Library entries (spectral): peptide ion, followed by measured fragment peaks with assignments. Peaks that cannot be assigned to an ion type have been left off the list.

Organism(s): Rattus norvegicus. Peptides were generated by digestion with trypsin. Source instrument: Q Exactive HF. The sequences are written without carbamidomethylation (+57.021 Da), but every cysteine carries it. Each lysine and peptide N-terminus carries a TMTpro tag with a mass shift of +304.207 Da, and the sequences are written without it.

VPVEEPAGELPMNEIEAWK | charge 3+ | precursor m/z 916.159
169.097: 8 [internal PA]
211.144: 8 [internal LP]
226.118: 11 [internal PAG]
305.214: 8 [tag ion]
343.143: 12 [internal PMN]
355.162: 27 [internal EPAG]
404.283: 64 [b1]
451.320: 55 [y1]
472.186: 26 [internal PMNE]
585.269: 9 [internal PMNEI]
600.404: 20 [b3]
637.399: 47 [y2]
708.436: 34 [y3]
837.482: 48 [y4]
858.488: 100 [b5]
950.570: 24 [y5]
1026.578: 13 [b7]
1083.599: 8 [b8]
1193.646: 8 [y7]
1212.642: 36 [b9]
1325.726: 36 [b10]
1421.741: 31 [y9]
Confidence: very high

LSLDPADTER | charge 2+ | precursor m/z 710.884
175.119: 12 [y1]
284.124: 3 [internal DPA]
305.214: 4 [tag ion]
390.303: 3 [a1]
405.209: 20 [y3]
418.298: 6 [b1]
505.330: 4 [b2]
520.236: 2 [y4]
618.414: 2 [b3]
670.315: 2 [y6-H2O]
671.299: 5 [y6-NH3]
688.326: 100 [y6]
733.441: 32 [b4]
1003.469: 4 [y9]
1016.559: 4 [b7]
1420.760: 31 [precursor]
Confidence: very high

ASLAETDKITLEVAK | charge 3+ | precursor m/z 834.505
305.214: 32 [tag ion]
376.251: 34 [b1]
451.320: 64 [y1]
463.283: 17 [b2]
522.357: 56 [y2]
576.367: 24 [b3]
621.425: 42 [y3]
647.405: 23 [b4]
750.468: 47 [y4]
776.447: 30 [b5]
863.549: 40 [y5]
964.599: 67 [y6]
992.521: 54 [b7]
1077.685: 22 [y7]
1424.824: 64 [b8]
1509.997: 42 [y8]
1537.908: 65 [b9]
1638.955: 53 [b10]
1752.040: 32 [b11]
1881.082: 100 [b12]
1926.141: 20 [y12]
Confidence: very high

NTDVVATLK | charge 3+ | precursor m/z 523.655
143.118: 2 [internal VA-CO]
145.097: 2 [internal AT-CO]
171.113: 2 [internal VA]
173.092: 3 [internal AT]
305.214: 6 [tag ion]
419.257: 6 [b1]
451.319: 61 [y1]
502.294: 5 [b2-H2O]
520.305: 7 [b2]
564.403: 25 [y2]
617.321: 4 [b3-H2O]
635.331: 100 [b3]
665.451: 19 [y3]
706.405: 8 [a4]
718.478: 11 [y4-H2O]
734.400: 95 [b4]
736.488: 15 [y4]
805.475: 2 [a5]
817.547: 2 [y5-H2O]
833.468: 18 [b5]
835.555: 2 [y5]
886.493: 2 [b6-H2O]
904.506: 6 [b6]
987.543: 6 [b7-H2O]
Confidence: very high

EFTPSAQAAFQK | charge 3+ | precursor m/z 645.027
120.081: 24 [F immonium]
167.081: 10 [internal PS-H2O]
185.092: 6 [internal PS]
200.103: 8 [internal AQ]
238.119: 8 [internal PSA-H2O]
256.129: 3 [internal PSA]
271.140: 4 [internal AQA]
305.214: 5 [tag ion]
384.188: 17 [internal PSAQ]
434.257: 10 [b1]
451.320: 43 [y1]
562.351: 19 [y2-NH3]
579.378: 27 [y2]
581.325: 19 [b2]
654.378: 6 [a3]
664.363: 16 [b3-H2O]
682.373: 100 [b3]
726.447: 33 [y3]
797.484: 17 [y4]
838.463: 4 [a5]
848.447: 23 [b5-H2O]
866.457: 23 [b5]
868.521: 7 [y5]
909.499: 4 [a6]
919.484: 19 [b6-H2O]
937.494: 23 [b6]
1065.553: 10 [b7]
1136.590: 16 [b8]
Confidence: very high

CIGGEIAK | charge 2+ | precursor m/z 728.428
305.214: 15 [tag ion]
451.320: 33 [y1]
465.245: 17 [b1]
522.357: 12 [y2]
578.330: 8 [b2]
635.441: 7 [y3]
821.417: 20 [b5]
878.527: 16 [y6]
934.499: 15 [b6]
991.611: 8 [y7]
1005.536: 11 [b7]
1455.853: 100 [precursor]
Confidence: very high